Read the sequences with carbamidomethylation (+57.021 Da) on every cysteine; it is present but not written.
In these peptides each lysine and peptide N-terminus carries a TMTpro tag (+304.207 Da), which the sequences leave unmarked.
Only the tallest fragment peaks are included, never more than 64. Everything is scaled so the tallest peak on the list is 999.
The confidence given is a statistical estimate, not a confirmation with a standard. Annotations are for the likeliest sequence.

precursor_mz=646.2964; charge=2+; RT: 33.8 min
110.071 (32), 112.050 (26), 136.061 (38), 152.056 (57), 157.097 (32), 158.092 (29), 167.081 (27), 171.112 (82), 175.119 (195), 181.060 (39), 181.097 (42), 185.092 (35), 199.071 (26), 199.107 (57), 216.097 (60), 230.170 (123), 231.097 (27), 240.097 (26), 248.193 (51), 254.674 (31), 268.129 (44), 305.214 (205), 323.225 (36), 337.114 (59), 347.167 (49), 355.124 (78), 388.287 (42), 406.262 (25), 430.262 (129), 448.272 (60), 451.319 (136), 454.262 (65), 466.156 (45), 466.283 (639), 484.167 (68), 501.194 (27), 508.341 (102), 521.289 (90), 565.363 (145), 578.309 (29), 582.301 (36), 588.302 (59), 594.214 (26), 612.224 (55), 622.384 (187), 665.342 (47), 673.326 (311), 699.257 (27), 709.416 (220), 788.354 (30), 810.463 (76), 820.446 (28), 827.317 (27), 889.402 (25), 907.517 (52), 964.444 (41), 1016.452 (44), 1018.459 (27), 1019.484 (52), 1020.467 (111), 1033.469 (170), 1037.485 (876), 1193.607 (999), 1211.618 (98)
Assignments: 175.119 is y1 +R, 347.167 is y3 +GD, 406.262 is b1 +T, 521.289 is b2 +D, 578.309 is b3 +G, 665.342 is b4 +S, 158.092 is y1-NH3, 673.326 is y7-H3PO4, 788.354 is y8-H3PO4, 305.214 is whole tag
Proposed peptide: TDGSIS(ph)GDR (probable)
Elemental formula: C42[13C]7H84N13[15N]2O23P
Matched intensity: 15%
Cleavages seen: 6 of 8
Source protein: RNA-binding protein FXR2 (Fxr2, Q9WVR4)
Position in protein: 599-607
Residues the ladder does not order: I5-S6, G7-D8

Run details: This one is from Mus musculus. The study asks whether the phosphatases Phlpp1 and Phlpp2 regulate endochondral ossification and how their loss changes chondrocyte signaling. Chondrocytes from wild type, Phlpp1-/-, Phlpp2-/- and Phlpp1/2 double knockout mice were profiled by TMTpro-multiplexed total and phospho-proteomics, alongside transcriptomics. Experimental condition: material: chondrocytes; extract: phosphopeptide enriched (Fe-NTA); fraction: 03. Proteolytic enzyme: trypsin. The instrument was Orbitrap Fusion Lumos.